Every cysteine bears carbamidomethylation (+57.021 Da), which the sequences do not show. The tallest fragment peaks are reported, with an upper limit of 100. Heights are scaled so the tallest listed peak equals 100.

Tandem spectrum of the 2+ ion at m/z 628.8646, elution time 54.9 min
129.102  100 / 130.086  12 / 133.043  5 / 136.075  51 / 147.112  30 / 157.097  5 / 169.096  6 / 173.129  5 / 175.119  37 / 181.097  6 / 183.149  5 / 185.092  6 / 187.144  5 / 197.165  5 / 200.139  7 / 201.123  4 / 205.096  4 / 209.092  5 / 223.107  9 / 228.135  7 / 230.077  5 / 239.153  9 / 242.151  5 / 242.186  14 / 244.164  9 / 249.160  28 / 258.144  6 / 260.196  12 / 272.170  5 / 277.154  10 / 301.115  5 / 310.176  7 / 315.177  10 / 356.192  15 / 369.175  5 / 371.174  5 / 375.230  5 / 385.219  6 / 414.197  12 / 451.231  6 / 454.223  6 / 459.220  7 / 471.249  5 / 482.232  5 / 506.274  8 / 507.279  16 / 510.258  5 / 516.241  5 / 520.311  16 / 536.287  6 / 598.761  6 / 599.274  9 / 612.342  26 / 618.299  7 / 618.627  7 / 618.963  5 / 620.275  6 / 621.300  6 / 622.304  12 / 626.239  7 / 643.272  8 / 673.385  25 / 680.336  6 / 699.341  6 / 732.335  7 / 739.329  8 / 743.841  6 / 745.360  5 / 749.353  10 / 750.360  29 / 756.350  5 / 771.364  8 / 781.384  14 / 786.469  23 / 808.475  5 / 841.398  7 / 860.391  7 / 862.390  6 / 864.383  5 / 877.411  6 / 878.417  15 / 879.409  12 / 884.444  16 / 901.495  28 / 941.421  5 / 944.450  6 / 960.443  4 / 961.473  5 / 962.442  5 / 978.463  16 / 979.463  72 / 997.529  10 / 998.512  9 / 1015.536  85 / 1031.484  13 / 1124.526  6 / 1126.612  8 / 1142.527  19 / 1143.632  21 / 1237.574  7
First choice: LKNDLGNELIK
Confidence: 99%
Chemical formula: C55H97N15O18; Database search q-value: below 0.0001; Order not fixed by the main ion series: G6-E8
Matched peaks:
y1-H2O: 129.102
y1-NH3: 130.086
y1: 147.112
b2: 242.186
y2: 260.196
internal GNE: 301.115
internal LGNE: 414.197
b4-NH3: 454.223
y6: 673.385
y7: 786.469
b8: 884.444
y8: 901.495
b9: 997.529
y9-NH3: 998.512
y9: 1015.536
y10-NH3: 1126.612
y10: 1143.632

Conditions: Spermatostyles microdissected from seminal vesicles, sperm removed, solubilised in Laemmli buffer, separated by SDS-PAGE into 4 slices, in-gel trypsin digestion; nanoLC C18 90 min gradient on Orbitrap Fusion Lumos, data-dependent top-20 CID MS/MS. Experimental condition: organism: Cuerna striata; material: spermatostyles (pooled from several males); extract: SDS-PAGE gel slice, in-gel tryptic digest; fraction: gel slice 2. The digestion used trypsin. The instrument in this experiment was Orbitrap Fusion Lumos.